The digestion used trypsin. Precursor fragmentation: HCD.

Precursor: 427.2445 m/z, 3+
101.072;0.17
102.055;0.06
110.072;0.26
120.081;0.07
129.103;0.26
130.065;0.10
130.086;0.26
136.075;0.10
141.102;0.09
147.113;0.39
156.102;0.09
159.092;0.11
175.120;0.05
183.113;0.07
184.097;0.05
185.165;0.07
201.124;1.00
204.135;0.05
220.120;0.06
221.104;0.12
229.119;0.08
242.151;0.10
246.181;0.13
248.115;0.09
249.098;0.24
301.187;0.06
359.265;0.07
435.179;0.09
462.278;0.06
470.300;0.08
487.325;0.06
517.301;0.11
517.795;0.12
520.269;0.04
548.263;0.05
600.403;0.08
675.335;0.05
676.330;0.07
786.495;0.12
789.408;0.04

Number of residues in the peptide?
It contains 10 residues.

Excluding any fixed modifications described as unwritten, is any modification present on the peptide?
No modifications to list.

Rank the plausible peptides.
DLQHWIQLVK
Match probability: 0.99

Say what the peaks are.
immonium Q (101.072) | immonium H (110.072) | y1-H2O (129.103) | y1-NH3 (130.086) | y1 (147.113) | immonium W (159.092) | a2 (201.124) | b2 (229.119) | int(LQ) (242.151) | y2 (246.181) | y3 (359.265) | y7^2 (462.278) | y4-NH3 (470.300) | y4 (487.325) | y8-NH3^2 (517.795) | y6 (786.495)